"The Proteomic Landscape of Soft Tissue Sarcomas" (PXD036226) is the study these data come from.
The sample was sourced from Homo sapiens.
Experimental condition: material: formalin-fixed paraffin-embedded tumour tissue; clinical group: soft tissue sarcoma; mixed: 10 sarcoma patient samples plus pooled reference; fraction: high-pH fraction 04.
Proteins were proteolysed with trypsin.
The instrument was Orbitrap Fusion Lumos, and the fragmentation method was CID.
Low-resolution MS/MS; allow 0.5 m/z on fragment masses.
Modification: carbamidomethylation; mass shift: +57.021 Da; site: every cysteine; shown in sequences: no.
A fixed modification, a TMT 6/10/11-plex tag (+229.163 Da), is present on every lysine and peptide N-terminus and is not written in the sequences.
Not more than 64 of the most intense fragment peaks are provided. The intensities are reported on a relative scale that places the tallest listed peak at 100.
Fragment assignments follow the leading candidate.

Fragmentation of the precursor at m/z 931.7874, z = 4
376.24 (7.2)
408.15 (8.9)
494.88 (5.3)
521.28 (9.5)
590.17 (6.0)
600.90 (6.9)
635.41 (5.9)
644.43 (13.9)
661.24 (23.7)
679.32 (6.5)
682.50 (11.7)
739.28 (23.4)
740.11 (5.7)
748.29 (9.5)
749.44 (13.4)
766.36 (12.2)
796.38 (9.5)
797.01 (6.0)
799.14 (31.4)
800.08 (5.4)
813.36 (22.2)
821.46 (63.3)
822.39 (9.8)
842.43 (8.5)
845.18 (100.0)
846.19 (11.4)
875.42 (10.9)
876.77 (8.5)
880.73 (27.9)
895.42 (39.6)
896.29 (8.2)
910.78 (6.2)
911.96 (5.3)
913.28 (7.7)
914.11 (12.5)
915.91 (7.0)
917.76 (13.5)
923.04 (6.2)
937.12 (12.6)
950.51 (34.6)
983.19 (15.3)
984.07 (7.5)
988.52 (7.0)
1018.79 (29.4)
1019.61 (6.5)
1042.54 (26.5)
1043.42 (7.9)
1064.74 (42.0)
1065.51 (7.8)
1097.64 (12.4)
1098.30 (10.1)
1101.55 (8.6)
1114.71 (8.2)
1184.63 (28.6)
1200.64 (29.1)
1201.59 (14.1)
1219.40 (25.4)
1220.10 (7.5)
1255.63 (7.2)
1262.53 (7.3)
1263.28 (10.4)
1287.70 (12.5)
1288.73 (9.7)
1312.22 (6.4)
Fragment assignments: y1 +K (376.24), y8^2 (682.50), y9^2 +I (739.28), y10^2 +D (796.38), y11^2 +P (845.18), y13^2 +LY (983.19), y14^2 +Y (1064.74), y17^2 +PLV (1219.40), y17^3 (813.36), y18^3 +S (842.43), y19^2 +V (1312.22), y21^3 +IL (950.51), b6 (875.42), b7 +I (988.52), b8 +L (1101.55), b9 +V (1200.64), b10 +S (1287.70), b13^2 +PLV (799.14), b14^2 +Y (880.73), b15^2 +L (937.12), b16^2 +Y (1018.79), b9+i (1201.59), b10+i (1288.73)
Possible sequences:
1. IMDATNILVSPLVYLYPDIPKEEAFGK (probable, 90%)
Modifications: only the fixed ones | Chemical formula: C166[13C]12H282N33[15N]3O47S | Monoisotopic mass: 3723.0817 Da | Precursor error: +10.4 ppm | Explained intensity: 51% | Source protein: Signal transducer and activator of transcription 3 (STAT3, P40763) | Protein's organism: Homo sapiens | Observed mass: 3723.120 Da | Order taken from the database: I1-N6, P11-V13, P20-G26